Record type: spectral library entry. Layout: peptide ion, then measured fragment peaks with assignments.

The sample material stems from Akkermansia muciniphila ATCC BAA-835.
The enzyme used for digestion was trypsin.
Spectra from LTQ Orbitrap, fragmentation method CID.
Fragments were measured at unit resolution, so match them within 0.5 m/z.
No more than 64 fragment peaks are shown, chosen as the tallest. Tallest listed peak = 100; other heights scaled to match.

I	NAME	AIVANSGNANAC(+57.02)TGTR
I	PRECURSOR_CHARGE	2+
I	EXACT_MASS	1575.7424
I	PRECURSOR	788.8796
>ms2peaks
1402.24; I=13
1392.50; I=6 [y14]
1385.49; I=11 [b15-NH3]
1384.45; I=7 [b15-H2O]
1293.43; I=27 [y13]
1276.57; I=10
1275.56; I=7 [y13-H2O]
1244.31; I=19 [b13]
1227.27; I=7 [b13-NH3]
1226.53; I=8 [b13-H2O]
1222.57; I=52 [y12]
1205.44; I=11 [y12-NH3]
1143.26; I=26 [b12]
1126.34; I=22 [b12-NH3]
1109.41; I=9 [y11 13C]
1108.37; I=65 [y11]
1091.38; I=9
1090.32; I=10 [y11-H2O]
1021.29; I=55 [y10]
1003.69; I=8
983.28; I=50 [b11]
966.25; I=31
965.47; I=8
964.29; I=26 [y9]
949.02; I=7
912.11; I=36 [b10]
895.28; I=18 [b10-NH3]
894.50; I=10
878.34; I=6
850.35; I=36 [y8]
779.72; I=98 [p-H2O 2+]
778.99; I=8
771.87; I=100
771.27; I=94
770.60; I=56
764.27; I=20
762.78; I=43
761.95; I=6
758.03; I=7
734.35; I=33
727.26; I=7 [b8]
726.55; I=7
725.19; I=7
710.06; I=18
697.43; I=11
696.67; I=83 [y14 2+]
688.16; I=64
679.20; I=9
665.39; I=35 [y6]
647.23; I=68 [y13 2+]
638.89; I=35
638.08; I=11
629.64; I=6
611.87; I=13 [y12 2+]
596.30; I=12 [b7-NH3]
595.22; I=8
594.21; I=49 [y5]
556.11; I=16 [b6]
539.17; I=15 [b6-NH3]
469.00; I=13 [b5]
434.30; I=25 [y4]
354.93; I=13 [b4]
333.23; I=12 [y3]
283.85; I=11 [b3]
Confidence in the match: 99%

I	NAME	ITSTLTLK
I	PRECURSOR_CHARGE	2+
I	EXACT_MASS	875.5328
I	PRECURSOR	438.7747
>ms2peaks
773.34; I=3
763.35; I=23 [y7]
745.35; I=1
727.25; I=5
663.34; I=2 [y6 13C]
662.24; I=100 [y6]
660.47; I=3
644.24; I=5 [y6-H2O]
608.19; I=1
575.31; I=2 [y5]
550.65; I=1
516.23; I=1 [b5]
432.30; I=1
431.28; I=2
429.86; I=38 [p-H2O 2+]
429.19; I=7
426.84; I=1
423.22; I=1
422.33; I=2
420.85; I=86
411.96; I=2
407.62; I=2
403.10; I=2 [b4]
346.84; I=2
337.86; I=1
322.48; I=2
283.85; I=2
214.92; I=30 [b2]
196.96; I=3 [b2-H2O]
186.98; I=12 [a2]
168.92; I=1
151.94; I=2
142.16; I=6
Confidence in the match: 99%

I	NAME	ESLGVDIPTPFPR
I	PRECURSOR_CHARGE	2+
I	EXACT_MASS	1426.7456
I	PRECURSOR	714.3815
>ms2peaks
1098.68; I=2 [y10]
1050.30; I=2
942.48; I=5 [y8]
912.08; I=2
861.14; I=3
827.64; I=1
701.89; I=3
697.62; I=3
696.38; I=100 [b7-H2O]
685.98; I=6
679.39; I=1
678.53; I=2
677.08; I=2
670.37; I=27
669.74; I=8
657.51; I=3
654.11; I=4
652.36; I=2
636.25; I=2
615.21; I=1
613.29; I=1
608.39; I=1
606.29; I=2
602.28; I=2
599.84; I=1
599.19; I=2
586.29; I=1
585.11; I=1
581.37; I=2
558.23; I=4
556.93; I=1
539.51; I=1
516.89; I=1
516.28; I=5 [y4]
512.14; I=2
499.16; I=9 [y4-NH3]
473.73; I=1
460.83; I=1
455.91; I=3
445.32; I=2
442.92; I=3
415.19; I=1
401.77; I=1
396.91; I=2
371.51; I=2
352.18; I=1
285.51; I=1
272.14; I=1
255.21; I=3 [y2-NH3]
211.86; I=1
Confidence in the match: 98%

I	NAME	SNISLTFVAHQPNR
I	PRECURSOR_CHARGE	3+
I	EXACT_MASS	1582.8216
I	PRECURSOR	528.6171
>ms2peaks
925.29; I=6
900.58; I=6
797.62; I=8
792.59; I=9
768.23; I=6
757.40; I=18
756.38; I=15
749.05; I=11 [y13 2+]
737.32; I=8
735.28; I=15
707.24; I=8
700.24; I=6
692.23; I=51 [y12 2+]
683.35; I=6
651.81; I=8
650.76; I=6
649.88; I=14
643.29; I=14
636.00; I=34
635.32; I=41 [y11 2+]
624.13; I=7
614.20; I=6
606.82; I=14
603.72; I=11
592.45; I=14
591.70; I=21
554.28; I=6
544.87; I=9
541.12; I=7
520.28; I=23
519.29; I=32
516.38; I=18
514.09; I=7
513.33; I=7
512.10; I=13
511.34; I=23
510.22; I=19
507.11; I=29
506.46; I=100
498.80; I=6
485.07; I=9 [y8 2+]
484.45; I=8
472.35; I=7
469.95; I=8
465.60; I=6
462.70; I=12
448.97; I=8
432.79; I=14
429.98; I=6
415.16; I=7
386.07; I=6 [y3]
379.75; I=12
328.89; I=8
317.25; I=26
315.97; I=6
314.93; I=13
311.94; I=14
296.04; I=6
272.25; I=6
260.46; I=10
229.03; I=6
213.84; I=7
201.83; I=8
175.03; I=6 [y1]
Confidence in the match: 98%